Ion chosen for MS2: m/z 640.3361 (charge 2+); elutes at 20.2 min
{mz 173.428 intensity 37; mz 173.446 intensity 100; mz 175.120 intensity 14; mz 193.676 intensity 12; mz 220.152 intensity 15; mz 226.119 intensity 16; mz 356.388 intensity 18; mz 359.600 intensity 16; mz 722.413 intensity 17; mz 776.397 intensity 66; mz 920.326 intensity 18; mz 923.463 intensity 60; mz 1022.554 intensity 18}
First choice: LDKFSNTEAVR
Confidence in the match: high, 90%
Modified residues: none | Calculated mass: 1278.6568 Da | Precursor mass error: +0.6 ppm | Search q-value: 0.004 | Protein match: Carbamoyl phosphate synthase small chain (carA, Q181J1) | Species: Clostridioides difficile | Order taken from the database: L1-K3, S5-V10
Ions assigned: 175.120 y(1), 776.397 y(7), 923.463 y(8)

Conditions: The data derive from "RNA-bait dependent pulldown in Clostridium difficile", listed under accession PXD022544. The sample was taken from Clostridioides difficile 630. Sample details: strain: 630; material: cell lysate; extract: RNA-bait pull-down eluate (streptavidin beads). Digestion protease: trypsin. Recorded with HCD fragmentation (instrument: Orbitrap Fusion).